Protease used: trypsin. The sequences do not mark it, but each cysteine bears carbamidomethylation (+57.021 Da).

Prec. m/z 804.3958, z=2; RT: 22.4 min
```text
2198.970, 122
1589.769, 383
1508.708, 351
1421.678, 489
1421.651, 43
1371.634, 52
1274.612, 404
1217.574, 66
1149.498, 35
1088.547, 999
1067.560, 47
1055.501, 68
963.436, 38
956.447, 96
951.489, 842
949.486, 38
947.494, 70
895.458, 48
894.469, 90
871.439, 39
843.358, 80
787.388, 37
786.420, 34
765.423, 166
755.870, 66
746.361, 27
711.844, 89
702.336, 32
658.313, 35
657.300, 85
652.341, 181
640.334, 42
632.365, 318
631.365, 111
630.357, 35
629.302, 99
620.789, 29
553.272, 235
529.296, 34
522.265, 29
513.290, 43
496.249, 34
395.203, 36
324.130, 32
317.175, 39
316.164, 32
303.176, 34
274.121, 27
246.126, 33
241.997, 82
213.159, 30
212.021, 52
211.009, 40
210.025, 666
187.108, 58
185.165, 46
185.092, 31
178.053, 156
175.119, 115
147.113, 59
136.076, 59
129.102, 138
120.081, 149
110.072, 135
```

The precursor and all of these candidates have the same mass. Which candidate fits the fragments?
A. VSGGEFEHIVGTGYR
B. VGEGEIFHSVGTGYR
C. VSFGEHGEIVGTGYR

Option C, VSFGEHGEIVGTGYR. Looking at matched b and y ions, we get 12 for A, 8 for B and 16 for C.

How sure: high, 99%
Peak identities:
H immonium 110.072
F immonium 120.081
Y immonium 136.076
y1 175.119
IV-CO internal 185.165
b2 187.108
IV internal 213.159
b3-H2O 316.164
GEH internal 324.130
y3 395.203
y4 496.249
y5 553.272
y12-NH3++ 629.302
y6 652.341
b6 657.300
y13-H2O++ 702.336
y7 765.423
b8 843.358
y8 894.469
y9 951.489
b9 956.447
y10 1088.547
y12 1274.612
y13 1421.678
y14 1508.708